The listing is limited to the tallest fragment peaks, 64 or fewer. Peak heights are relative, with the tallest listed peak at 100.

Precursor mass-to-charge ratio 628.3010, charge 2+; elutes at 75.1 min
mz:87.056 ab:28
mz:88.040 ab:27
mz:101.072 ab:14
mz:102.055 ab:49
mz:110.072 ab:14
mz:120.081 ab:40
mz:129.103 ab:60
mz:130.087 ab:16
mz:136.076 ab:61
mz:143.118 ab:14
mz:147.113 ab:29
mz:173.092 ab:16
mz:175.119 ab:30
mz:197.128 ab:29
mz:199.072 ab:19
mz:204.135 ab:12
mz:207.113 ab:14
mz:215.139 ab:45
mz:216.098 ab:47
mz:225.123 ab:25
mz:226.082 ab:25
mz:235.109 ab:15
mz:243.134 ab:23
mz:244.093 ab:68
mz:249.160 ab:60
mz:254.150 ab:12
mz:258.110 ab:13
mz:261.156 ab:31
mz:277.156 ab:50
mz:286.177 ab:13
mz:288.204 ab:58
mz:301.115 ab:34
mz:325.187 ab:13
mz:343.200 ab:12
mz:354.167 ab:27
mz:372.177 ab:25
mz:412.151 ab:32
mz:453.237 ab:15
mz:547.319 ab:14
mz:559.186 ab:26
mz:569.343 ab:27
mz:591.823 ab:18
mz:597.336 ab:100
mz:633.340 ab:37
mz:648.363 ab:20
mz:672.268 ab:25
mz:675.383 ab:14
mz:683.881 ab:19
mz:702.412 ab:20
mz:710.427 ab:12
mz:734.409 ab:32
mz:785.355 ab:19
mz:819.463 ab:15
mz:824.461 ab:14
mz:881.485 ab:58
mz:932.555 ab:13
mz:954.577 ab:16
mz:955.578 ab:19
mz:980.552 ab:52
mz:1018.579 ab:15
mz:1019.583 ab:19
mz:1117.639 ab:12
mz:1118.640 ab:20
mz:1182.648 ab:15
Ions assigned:
| m/z | ion |
|---|---|
| 147.113 | y1 |
| 261.156 | y2 |
| 412.151 | y3 |
| 559.186 | y4 |
| 672.268 | y5 |
| 785.355 | y6 |
| 243.134 | b2 |
| 372.177 | b3 |
| 129.103 | y1-H2O |
| 130.087 | y1-NH3 |
| 225.123 | b2-H2O |
| 354.167 | b3-H2O |
| 453.237 | b4-H2O |
| 102.055 | a1 |
| 215.139 | a2 |
| 87.056 | imm N |
Proposed sequence: ELEVLLM[+15.9949]C[+47.9847]NK [fairly high]
PTMs: oxidation on M7 and trioxidation on C8
Elemental formula: C51H90N12O20S2
Calculated mass: 1254.5836 Da
Precursor mass error: +3.1 ppm
Explained intensity: 27%
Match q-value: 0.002
Neutral mass: 1254.587 Da
Order not fixed by the main ion series: E1-L2

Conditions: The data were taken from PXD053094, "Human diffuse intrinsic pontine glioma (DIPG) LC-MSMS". Origin (species): Homo sapiens. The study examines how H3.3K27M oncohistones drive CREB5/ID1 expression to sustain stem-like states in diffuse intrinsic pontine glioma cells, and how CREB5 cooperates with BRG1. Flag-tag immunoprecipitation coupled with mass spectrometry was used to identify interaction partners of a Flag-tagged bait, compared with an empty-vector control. Sample conditions: material: anti-Flag immunoprecipitate from whole-cell lysate; extract: Flag affinity pull-down, SDS-PAGE gel bands. Protein cleavage by trypsin. Acquisition details: instrument Q Exactive HF, fragmentation HCD.